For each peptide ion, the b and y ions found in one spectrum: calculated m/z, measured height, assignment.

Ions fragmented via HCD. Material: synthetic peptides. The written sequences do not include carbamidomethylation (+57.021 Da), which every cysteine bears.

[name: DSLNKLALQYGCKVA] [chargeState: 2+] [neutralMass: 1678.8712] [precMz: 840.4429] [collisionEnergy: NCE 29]
|Peak m/z|Intensity|label|
|---|---|---|
|189.123|70|y(2)|
|203.066|150|b(2)|
|316.150|140|b(3)|
|317.218|300|y(3)|
|430.193|240|b(4)|
|477.249|100|y(4)|
|492.280|30|b(9)^2+|
|534.270|280|y(5)|
|558.288|170|b(5)|
|573.811|10|b(10)^2+|
|602.322|20|b(11)^2+|
|625.850|90|y(11)^2+|
|671.372|549|b(6)|
|682.337|20|b(12)^2+|
|682.871|180|y(12)^2+|
|697.334|380|y(6)|
|739.413|100|y(13)^2+|
|742.409|460|b(7)|
|746.385|100|b(13)^2+|
|782.929|230|y(14)^2+|
|795.919|999|b(14)^2+|
|825.392|200|y(7)|
|855.493|340|b(8)|
|938.476|310|y(8)|
|983.552|250|b(9)|
|1009.514|529|y(9)|
|1122.598|420|y(10)|
|1146.615|130|b(10)|
|1203.637|80|b(11)|
|1250.693|120|y(11)|
|1363.667|90|b(12)|
//

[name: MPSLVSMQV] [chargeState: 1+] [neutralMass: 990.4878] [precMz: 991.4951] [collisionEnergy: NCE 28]
|Peak m/z|Intensity|label|
|---|---|---|
|246.145|240|y(2)|
|316.133|170|b(3)|
|377.185|150|y(3)|
|429.217|629|b(4)|
|528.285|999|b(5)|
|615.317|490|b(6)|
|746.358|280|b(7)|
|874.416|539|b(8)|
//

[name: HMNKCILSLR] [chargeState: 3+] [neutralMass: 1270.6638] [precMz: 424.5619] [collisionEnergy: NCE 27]
|Peak m/z|Intensity|label|
|---|---|---|
|175.119|120|y(1)|
|256.126|10|b(4)^2+|
|269.107|170|b(2)|
|288.203|50|y(2)|
|336.141|310|b(5)^2+|
|375.235|559|y(3)|
|381.221|60|y(6)^2+|
|383.150|40|b(3)|
|392.683|230|b(6)^2+|
|445.268|40|y(7)^2+|
|449.225|30|b(7)^2+|
|488.319|999|y(4)|
|492.741|10|b(8)^2+|
|502.289|70|y(8)^2+|
|511.245|150|b(4)|
|567.810|140|y(9)^2+|
|601.403|450|y(5)|
|671.275|30|b(5)|
|761.434|200|y(6)|
|784.359|40|b(6)|
|889.529|20|y(7)|
//

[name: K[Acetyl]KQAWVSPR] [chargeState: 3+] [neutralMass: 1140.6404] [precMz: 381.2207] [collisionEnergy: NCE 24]
|Peak m/z|Intensity|label|
|---|---|---|
|136.589|10|y(2)^2+|
|175.119|100|y(1)|
|180.106|60|y(3)^2+|
|229.640|50|y(4)^2+|
|249.655|20|b(4)^2+|
|272.172|180|y(2)|
|299.208|50|b(2)|
|322.679|20|y(5)^2+|
|342.695|380|b(5)^2+|
|359.204|949|y(3)|
|392.229|60|b(6)^2+|
|427.266|80|b(3)|
|435.745|20|b(7)^2+|
|458.272|999|y(4)|
|486.275|20|y(8)^2+|
|498.303|210|b(4)|
|644.352|100|y(5)|
|684.383|250|b(5)|
|783.451|10|b(6)|
//